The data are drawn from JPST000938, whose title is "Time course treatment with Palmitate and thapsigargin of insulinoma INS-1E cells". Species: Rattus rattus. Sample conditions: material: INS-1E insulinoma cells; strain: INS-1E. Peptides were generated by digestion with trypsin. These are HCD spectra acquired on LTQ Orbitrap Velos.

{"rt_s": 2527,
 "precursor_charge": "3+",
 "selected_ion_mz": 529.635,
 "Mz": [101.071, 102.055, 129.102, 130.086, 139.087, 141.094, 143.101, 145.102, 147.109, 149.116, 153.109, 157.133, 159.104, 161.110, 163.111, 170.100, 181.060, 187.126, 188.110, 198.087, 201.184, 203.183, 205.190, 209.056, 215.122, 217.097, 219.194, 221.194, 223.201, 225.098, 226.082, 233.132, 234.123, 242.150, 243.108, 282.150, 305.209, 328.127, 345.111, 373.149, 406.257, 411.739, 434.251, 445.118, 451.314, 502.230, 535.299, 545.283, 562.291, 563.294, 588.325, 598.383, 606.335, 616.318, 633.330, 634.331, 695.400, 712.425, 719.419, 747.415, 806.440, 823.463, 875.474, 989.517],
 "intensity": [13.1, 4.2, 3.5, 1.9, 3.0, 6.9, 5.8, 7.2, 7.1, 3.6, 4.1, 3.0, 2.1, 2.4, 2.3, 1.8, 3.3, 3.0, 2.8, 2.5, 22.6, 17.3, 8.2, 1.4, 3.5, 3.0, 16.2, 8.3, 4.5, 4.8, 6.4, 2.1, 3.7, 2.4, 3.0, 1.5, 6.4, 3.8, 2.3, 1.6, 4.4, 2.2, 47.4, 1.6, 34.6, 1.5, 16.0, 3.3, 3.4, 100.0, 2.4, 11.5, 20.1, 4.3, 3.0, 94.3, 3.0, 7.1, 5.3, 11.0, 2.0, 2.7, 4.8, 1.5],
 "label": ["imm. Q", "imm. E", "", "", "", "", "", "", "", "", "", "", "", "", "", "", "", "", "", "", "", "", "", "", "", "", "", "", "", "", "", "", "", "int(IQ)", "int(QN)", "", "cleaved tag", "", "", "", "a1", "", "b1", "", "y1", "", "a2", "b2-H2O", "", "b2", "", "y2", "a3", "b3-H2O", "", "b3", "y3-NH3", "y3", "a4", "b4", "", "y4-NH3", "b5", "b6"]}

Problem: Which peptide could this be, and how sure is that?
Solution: (+304.21)-EEAIQNFK(+304.21)
Conf.: 0.99